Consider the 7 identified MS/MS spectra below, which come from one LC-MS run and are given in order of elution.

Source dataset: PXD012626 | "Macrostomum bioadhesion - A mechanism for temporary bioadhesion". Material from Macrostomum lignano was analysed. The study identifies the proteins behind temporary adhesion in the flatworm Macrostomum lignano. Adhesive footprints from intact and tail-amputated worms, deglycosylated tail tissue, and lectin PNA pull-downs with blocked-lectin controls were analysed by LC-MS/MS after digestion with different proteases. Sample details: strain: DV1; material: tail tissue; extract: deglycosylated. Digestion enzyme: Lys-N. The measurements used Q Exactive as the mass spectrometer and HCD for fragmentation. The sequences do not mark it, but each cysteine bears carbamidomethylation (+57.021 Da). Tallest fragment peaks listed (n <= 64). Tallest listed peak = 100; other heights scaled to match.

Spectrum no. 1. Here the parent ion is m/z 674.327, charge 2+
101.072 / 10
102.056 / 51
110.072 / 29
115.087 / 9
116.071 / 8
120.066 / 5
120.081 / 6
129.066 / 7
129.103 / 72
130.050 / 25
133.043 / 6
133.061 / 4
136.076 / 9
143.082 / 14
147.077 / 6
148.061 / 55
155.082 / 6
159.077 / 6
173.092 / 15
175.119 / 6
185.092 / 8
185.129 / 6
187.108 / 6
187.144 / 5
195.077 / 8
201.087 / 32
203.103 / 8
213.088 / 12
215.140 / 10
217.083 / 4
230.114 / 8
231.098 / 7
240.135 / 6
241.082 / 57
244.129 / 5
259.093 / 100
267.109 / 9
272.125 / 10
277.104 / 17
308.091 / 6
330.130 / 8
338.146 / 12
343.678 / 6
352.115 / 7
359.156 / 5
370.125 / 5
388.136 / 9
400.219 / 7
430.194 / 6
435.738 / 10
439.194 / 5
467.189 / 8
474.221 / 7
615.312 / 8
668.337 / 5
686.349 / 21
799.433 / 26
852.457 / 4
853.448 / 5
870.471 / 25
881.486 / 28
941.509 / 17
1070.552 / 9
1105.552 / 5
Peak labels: 259.093 is y2-H2O, 148.061 is y1, 102.056 is Imm-E, 799.433 is b7, 870.471 is b8, 130.050 is y1-H2O, 686.349 is b6, 941.509 is b9, 277.104 is y2, 435.738 is b8(2+), 272.125 is internal AAE, 101.072 is Imm-Q, 388.136 is y3-H2O, 1070.552 is b10, 330.130 is internal AEE, 615.312 is b5, 400.219 is b7(2+), 240.135 is b2-NH3, 430.194 is internal TQEA, 343.678 is b6(2+), 668.337 is b6-H2O, 359.156 is internal TQE, 853.448 is b8-NH3, 852.457 is b8-H2O
Possible identities:
* KQTQEALAAEEE with an M+1 precursor (confidence 0.99)
Mods: none
Molecular formula: C55H91N15O24
Share of listed intensity explained: 48%

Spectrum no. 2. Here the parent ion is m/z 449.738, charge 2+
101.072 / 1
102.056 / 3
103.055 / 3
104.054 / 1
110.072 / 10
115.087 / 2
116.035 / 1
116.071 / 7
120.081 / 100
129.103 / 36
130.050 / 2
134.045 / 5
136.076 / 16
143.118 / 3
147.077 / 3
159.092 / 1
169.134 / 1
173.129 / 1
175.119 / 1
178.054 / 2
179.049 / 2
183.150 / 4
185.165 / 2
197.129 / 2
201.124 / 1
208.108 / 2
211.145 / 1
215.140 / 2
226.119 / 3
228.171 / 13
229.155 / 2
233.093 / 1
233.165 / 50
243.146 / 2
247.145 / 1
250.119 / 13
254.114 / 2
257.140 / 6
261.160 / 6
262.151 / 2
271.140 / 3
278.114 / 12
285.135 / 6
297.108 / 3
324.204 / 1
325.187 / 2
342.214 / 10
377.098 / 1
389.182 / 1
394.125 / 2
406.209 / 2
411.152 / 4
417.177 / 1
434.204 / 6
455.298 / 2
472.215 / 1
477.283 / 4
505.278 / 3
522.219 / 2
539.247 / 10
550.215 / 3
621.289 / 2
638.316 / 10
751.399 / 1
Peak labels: 120.081 is Imm-F, 233.165 is a2, 136.076 is Imm-Y, 250.119 is internal NY-CO, 228.171 is internal VK, 278.114 is internal NY, 638.316 is y5, 342.214 is b3-H2O, 539.247 is y4, 261.160 is b2, 134.045 is y1, 411.152 is y3, 297.108 is y2, 505.278 is internal VKNY, 394.125 is y3-NH3, 522.219 is y4-NH3, 621.289 is y5-NH3, 406.209 is internal KNY, 455.298 is internal IVKN, 243.146 is internal KN, 116.035 is y1-H2O, 751.399 is y6
Possible identities:
* FIVKNYD (confidence 0.99)
Mods: none
Molecular formula: C43H63N9O12
Share of listed intensity explained: 65%

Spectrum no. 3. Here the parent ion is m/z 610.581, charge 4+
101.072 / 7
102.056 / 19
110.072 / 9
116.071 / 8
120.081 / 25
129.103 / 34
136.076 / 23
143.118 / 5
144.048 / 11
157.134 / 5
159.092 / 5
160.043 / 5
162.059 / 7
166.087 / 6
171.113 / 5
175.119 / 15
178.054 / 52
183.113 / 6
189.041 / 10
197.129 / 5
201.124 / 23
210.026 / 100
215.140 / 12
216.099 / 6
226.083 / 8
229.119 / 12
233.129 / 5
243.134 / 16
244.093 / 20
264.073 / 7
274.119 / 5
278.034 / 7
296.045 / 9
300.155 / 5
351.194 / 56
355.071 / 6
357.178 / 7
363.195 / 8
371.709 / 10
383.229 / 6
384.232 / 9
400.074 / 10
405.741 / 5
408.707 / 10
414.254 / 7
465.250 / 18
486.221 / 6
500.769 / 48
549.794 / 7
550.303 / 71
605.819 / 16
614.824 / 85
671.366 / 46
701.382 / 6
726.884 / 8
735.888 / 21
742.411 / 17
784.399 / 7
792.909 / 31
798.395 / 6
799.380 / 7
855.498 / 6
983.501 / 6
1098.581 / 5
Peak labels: 614.824 is y11(2+), 550.303 is y10(2+), 351.194 is y6(2+), 500.769 is y9(2+), 671.366 is y12(2+), 129.103 is b2(2+), 792.909 is y14(2+), 201.124 is internal DI-CO, 735.888 is y13(2+), 244.093 is internal QD, 102.056 is Imm-E, 465.250 is y8(2+), 742.411 is b6, 243.134 is internal LE, 605.819 is y11-H2O(2+), 175.119 is y1, 229.119 is internal DI, 215.140 is internal LE-CO, 408.707 is y7(2+), 371.709 is b6(2+), 726.884 is y13-H2O(2+), 363.195 is b6-NH3(2+), 101.072 is Imm-Q, 357.178 is internal QDI, 799.380 is y7-NH3, 549.794 is b9(2+), 784.399 is y14-NH3(2+), 983.501 is y9-NH3, 216.099 is internal QD-CO, 701.382 is y6, 855.498 is b7, 798.395 is y7-H2O, 486.221 is internal LEQD, 1098.581 is b9, 143.118 is internal VA-CO, 171.113 is internal VA, 300.155 is internal EVA
Possible identities:
* KKLEQDINELEVALDNANRAR (confidence 0.99)
Mods: none
Molecular formula: C102H175N33O36
Share of listed intensity explained: 66%

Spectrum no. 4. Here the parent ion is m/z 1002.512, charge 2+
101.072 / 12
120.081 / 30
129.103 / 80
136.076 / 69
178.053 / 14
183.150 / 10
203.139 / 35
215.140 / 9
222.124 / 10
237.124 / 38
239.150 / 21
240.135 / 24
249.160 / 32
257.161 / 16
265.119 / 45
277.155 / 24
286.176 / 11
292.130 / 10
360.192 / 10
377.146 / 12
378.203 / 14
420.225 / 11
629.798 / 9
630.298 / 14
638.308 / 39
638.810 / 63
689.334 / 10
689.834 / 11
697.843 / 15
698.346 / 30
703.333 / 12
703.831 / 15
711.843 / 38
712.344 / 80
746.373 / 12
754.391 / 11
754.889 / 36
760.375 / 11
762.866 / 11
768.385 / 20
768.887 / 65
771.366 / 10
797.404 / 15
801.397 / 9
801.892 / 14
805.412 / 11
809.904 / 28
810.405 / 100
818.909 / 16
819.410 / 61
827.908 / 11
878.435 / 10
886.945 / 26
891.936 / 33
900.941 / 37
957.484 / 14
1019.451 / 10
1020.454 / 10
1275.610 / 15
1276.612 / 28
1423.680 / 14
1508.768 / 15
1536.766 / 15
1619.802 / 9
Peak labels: 810.405 is b14-H2O(2+)+i, 712.344 is b12(2+)+i, 136.076 is Imm-Y, 768.887 is b13(2+)+i, 638.810 is b11(2+)+i, 819.410 is b14(2+)+i, 638.308 is b11(2+), 711.843 is b12(2+), 203.139 is y2, 120.081 is Imm-F, 809.904 is b14-H2O(2+), 1276.612 is b11+i, 240.135 is b2-NH3, 239.150 is b2-H2O, 768.385 is b13(2+), 818.909 is b14(2+), 257.161 is b2, 703.831 is b12-NH3(2+)+i, 1275.610 is b11, 378.203 is internal ITY, 630.298 is b11-NH3(2+)+i, 377.146 is internal NDF, 101.072 is Imm-Q, 703.333 is b12-NH3(2+), 420.225 is b3, 360.192 is internal ITY-H2O, 801.397 is b7-NH3, 629.798 is b11-NH3(2+)
Possible identities:
* KQYQGGREVNDFITYLA with an M+2 precursor (confidence 0.85)
Mods: none
Molecular formula: C90H136N24O28
Share of listed intensity explained: 56%

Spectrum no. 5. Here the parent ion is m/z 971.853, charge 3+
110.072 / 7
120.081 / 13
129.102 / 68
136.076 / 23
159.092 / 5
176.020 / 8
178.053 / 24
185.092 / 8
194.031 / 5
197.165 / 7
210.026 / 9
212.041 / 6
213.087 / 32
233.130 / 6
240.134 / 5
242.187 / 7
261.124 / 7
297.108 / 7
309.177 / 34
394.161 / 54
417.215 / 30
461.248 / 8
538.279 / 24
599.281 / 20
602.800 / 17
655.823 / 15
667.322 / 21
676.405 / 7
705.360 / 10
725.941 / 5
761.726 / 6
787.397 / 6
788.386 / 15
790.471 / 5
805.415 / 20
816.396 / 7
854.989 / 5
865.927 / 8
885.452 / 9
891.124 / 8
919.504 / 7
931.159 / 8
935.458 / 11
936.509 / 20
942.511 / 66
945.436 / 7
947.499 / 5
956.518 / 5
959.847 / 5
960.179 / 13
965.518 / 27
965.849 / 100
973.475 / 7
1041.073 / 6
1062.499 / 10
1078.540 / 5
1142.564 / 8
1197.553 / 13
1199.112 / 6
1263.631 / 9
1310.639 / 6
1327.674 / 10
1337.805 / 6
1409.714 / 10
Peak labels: 965.849 is precursor-NH3(3+), 309.177 is y5(2+), 417.215 is y7(2+), 965.518 is precursor-H2O(3+), 538.279 is y9(2+), 667.322 is y11(2+), 602.800 is y10(2+), 788.386 is y13(2+), 1327.674 is y22-NH3(2+), 1263.631 is y21-NH3(2+), 891.124 is y22(3+), 461.248 is y4, 1142.564 is y19-NH3(2+), 242.187 is b2, 816.396 is y7-NH3, 919.504 is b15(2+), 945.436 is y8-NH3, 973.475 is y16(2+), 1199.112 is y20-NH3(2+), 725.941 is b12(2+), 854.989 is b14(2+), 1078.540 is y18-NH3(2+)
Possible identities:
* KIKELQARIQELEEELESERQARS with an M+1 precursor (confidence 0.90)
Mods: none
Molecular formula: C122H210N38O44
Share of listed intensity explained: 39%

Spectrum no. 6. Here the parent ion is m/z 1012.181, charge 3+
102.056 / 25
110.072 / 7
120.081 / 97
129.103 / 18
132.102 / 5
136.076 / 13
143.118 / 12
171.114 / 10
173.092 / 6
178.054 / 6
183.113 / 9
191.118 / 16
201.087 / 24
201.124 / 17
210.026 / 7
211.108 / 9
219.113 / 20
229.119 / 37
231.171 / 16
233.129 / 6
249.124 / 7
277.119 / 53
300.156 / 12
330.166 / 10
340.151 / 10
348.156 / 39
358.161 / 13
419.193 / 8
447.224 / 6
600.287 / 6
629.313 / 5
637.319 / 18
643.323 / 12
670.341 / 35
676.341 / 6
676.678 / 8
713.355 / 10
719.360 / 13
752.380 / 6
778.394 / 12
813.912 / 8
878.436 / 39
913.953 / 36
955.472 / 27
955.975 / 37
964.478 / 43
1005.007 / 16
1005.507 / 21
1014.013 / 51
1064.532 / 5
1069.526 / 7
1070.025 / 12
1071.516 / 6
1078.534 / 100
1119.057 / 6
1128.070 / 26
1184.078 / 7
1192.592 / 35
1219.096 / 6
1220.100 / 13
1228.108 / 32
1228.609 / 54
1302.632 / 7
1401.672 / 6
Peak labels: 1078.534 is b21(2+), 120.081 is Imm-F, 1228.609 is b24(2+)+i, 277.119 is internal FE, 1014.013 is b20(2+), 964.478 is b19(2+), 348.156 is internal EAF, 878.436 is b17(2+), 229.119 is internal VE, 955.975 is b19-H2O(2+)+i, 913.953 is b18(2+), 1192.592 is b23(2+), 1228.108 is b24(2+), 955.472 is b19-H2O(2+), 1128.070 is b22(2+), 102.056 is Imm-E, 201.087 is internal AE, 1005.507 is precursor-H2O(3+), 219.113 is internal AF, 201.124 is internal LS, 231.171 is y2, 1005.007 is b20-H2O(2+), 191.118 is internal AF-CO, 358.161 is internal DEL, 300.156 is internal VEA, 143.118 is internal AV-CO, 1070.025 is b21-NH3(2+), 778.394 is y7, 171.114 is internal AV, 330.166 is internal ELS, 340.151 is internal DEL-H2O, 211.108 is internal VE-H2O, 183.113 is b2-NH3, 419.193 is internal AFEA, 813.912 is b16(2+), 249.124 is internal FE-CO, 1069.526 is b21-H2O(2+), 1184.078 is b23-NH3(2+), 600.287 is b12(2+), 447.224 is internal VEAF, 173.092 is internal AT, 1119.057 is b22-H2O(2+), 1219.096 is b24-H2O(2+), 1401.672 is b27(2+), 132.102 is y1
Possible identities:
* KAQQAANAATDELSRAEATVEVEAFEAVI with an M+2 precursor (confidence 0.90)
Mods: none
Molecular formula: C129H210N36O48
Share of listed intensity explained: 84%

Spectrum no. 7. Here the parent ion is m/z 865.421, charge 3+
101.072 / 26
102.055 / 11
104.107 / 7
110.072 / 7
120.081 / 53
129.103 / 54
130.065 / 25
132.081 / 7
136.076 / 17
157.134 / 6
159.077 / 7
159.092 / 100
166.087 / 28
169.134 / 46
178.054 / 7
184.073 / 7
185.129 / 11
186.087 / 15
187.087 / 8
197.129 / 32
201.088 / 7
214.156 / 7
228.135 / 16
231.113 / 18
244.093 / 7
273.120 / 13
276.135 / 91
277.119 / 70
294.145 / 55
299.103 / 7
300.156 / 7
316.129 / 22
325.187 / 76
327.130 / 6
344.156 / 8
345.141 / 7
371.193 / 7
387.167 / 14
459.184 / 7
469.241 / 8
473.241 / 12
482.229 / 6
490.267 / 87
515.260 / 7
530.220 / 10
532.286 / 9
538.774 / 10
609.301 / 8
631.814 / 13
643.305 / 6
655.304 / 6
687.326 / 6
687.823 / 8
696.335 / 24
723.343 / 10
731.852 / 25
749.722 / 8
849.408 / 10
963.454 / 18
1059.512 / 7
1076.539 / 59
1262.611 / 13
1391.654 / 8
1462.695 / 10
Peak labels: 159.092 is Imm-W, 276.135 is y2-H2O, 490.267 is y4, 325.187 is internal QPV, 277.119 is y2-NH3, 1076.539 is b10, 294.145 is y2, 120.081 is Imm-F, 169.134 is internal PV-CO, 197.129 is internal PV, 166.087 is y1, 101.072 is Imm-Q, 731.852 is b13(2+), 696.335 is b12(2+), 316.129 is internal WE, 963.454 is b9, 228.135 is internal NL, 186.087 is internal AN, 387.167 is internal WEA, 1262.611 is b11, 273.120 is internal NAS, 631.814 is b11(2+), 473.241 is y4-NH3, 102.055 is Imm-E, 185.129 is internal AL, 849.408 is b8, 1462.695 is b13, 538.774 is b10(2+), 723.343 is b13-NH3(2+), 532.286 is b5, 1391.654 is b12, 687.823 is b12-NH3(2+), 344.156 is internal ANAS, 300.156 is internal LAD, 201.088 is internal EA, 244.093 is internal EN, 159.077 is internal AS, 345.141 is internal TEN, 515.260 is b5-NH3, 1059.512 is b10-NH3, 371.193 is internal ALAD, 327.130 is internal TEN-H2O, 687.326 is b12-H2O(2+), 482.229 is b9(2+), 157.134 is internal AL-CO
Possible identities:
* KFANASTENLWEALADASGQPVQF (confidence 0.90)
Mods: none
Molecular formula: C116H172N30O38
Share of listed intensity explained: 83%